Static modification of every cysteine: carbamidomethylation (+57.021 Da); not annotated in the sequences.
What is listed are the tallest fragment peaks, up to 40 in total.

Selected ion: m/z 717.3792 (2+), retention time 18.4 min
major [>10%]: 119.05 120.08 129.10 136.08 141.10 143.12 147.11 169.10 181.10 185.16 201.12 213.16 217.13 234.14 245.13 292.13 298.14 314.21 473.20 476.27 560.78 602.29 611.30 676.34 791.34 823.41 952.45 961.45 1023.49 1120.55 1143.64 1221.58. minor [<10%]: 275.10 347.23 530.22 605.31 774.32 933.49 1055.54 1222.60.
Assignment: VLTPAEFAEEISK
Match confidence: firm, 99%
Modified residues: none; Error: -0.8 ppm; Explained intensity: 66%; Bonds covered: 10 of 12; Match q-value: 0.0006; Protein's organism: Dictyostelium discoideum; Neutral mass: 1432.744 Da
Annotation:
imm. F	120.08
y1-H2O	129.10
PA-CO internal	141.10
y1	147.11
PA internal	169.10
a2	185.16
IS internal	201.12
b2	213.16
y2	234.14
PAE internal	298.14
b3	314.21
y3	347.23
y4	476.27
y10++	560.78
y11-H2O++	602.29
y5	605.31
y11++	611.30
y7	823.41
y8	952.45
y9	1023.49
y10	1120.55

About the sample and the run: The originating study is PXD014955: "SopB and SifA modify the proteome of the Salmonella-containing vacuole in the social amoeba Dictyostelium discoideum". Species in the dataset: Dictyostelium discoideum and Salmonella enterica subsp. enterica serovar Typhimurium str. 14028S. Conditions of this sample: fraction: gel slice 1. Proteins were subjected to digestion with trypsin. Instrument: Q Exactive, HCD.